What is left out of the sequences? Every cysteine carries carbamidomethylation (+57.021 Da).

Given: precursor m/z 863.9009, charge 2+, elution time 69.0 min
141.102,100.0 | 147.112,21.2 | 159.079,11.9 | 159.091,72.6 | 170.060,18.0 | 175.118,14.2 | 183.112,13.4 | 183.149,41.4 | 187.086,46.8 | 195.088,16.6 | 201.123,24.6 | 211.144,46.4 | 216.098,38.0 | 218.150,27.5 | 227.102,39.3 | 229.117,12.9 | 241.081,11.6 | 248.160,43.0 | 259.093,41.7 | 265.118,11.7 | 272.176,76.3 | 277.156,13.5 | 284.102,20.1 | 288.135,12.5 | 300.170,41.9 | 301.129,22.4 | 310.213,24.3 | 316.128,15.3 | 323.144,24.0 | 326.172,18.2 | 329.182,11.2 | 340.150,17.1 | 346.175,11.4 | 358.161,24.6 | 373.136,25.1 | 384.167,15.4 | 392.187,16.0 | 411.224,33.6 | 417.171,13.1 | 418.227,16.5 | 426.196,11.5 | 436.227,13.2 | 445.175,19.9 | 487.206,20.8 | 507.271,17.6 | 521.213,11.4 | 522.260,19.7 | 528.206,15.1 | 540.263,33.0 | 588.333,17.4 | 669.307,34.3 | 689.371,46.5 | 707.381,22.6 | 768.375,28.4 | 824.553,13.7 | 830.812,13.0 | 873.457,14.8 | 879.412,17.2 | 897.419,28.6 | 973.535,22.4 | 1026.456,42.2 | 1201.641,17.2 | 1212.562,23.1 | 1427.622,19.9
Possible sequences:
#1 LWNTWEEVEEYTK (0.99)
Chemical formula: C80H111N17O26
Theoretical neutral mass: 1725.7886 Da
Share of listed intensity explained: 34%
Backbone bonds with an ion: 9 of 12
Protein: Multisite-specific tRNA:(Cytosine-C(5))-methyltransferase trm4a (MMYC01_200994, A0A175WES4)
Position in protein: 409-421
Species: Madurella mycetomatis
Observed mass: 1725.787 Da
Assigned peaks:
141.102,100.0 [?] | 147.112,21.2 [y1] | 159.079,11.9 [?] | 159.091,72.6 [imm W] | 170.060,18.0 [?] | 175.118,14.2 [?] | 183.112,13.4 [?] | 183.149,41.4 [?] | 187.086,46.8 [?] | 195.088,16.6 [?] | 201.123,24.6 [?] | 211.144,46.4 [?] | 216.098,38.0 [?] | 218.150,27.5 [?] | 227.102,39.3 [?] | 229.117,12.9 [?] | 241.081,11.6 [?] | 248.160,43.0 [y2] | 259.093,41.7 [?] | 265.118,11.7 [?] | 272.176,76.3 [a2] | 277.156,13.5 [?] | 284.102,20.1 [?] | 288.135,12.5 [?] | 300.170,41.9 [b2] | 301.129,22.4 [?] | 310.213,24.3 [?] | 316.128,15.3 [?] | 323.144,24.0 [?] | 326.172,18.2 [?] | 329.182,11.2 [?] | 340.150,17.1 [EEV-H2O internal] | 346.175,11.4 [?] | 358.161,24.6 [EEV internal] | 373.136,25.1 [?] | 384.167,15.4 [?] | 392.187,16.0 [?] | 411.224,33.6 [y3] | 417.171,13.1 [?] | 418.227,16.5 [?] | 426.196,11.5 [?] | 436.227,13.2 [?] | 445.175,19.9 [?] | 487.206,20.8 [?] | 507.271,17.6 [?] | 521.213,11.4 [?] | 522.260,19.7 [y4-H2O] | 528.206,15.1 [?] | 540.263,33.0 [y4] | 588.333,17.4 [?] | 669.307,34.3 [y5] | 689.371,46.5 [?] | 707.381,22.6 [?] | 768.375,28.4 [y6] | 824.553,13.7 [?] | 830.812,13.0 [?] | 873.457,14.8 [?] | 879.412,17.2 [y7-H2O] | 897.419,28.6 [y7] | 973.535,22.4 [?] | 1026.456,42.2 [y8] | 1201.641,17.2 [?] | 1212.562,23.1 [?] | 1427.622,19.9 [y11]

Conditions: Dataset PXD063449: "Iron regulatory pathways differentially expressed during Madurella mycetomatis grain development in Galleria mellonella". This sample is of Madurella mycetomatis origin. Sample conditions: strain: MM55; material: mycelia; treatment: iron limitation; time: 7 days; medium: iron-deplete yeast nitrogen base with glucose and glutamine, pH 6.5; extract: SDS lysate, FASP tryptic digest. The protease used was trypsin. The mass spectrometer used was Q Exactive, with HCD as the fragmentation method.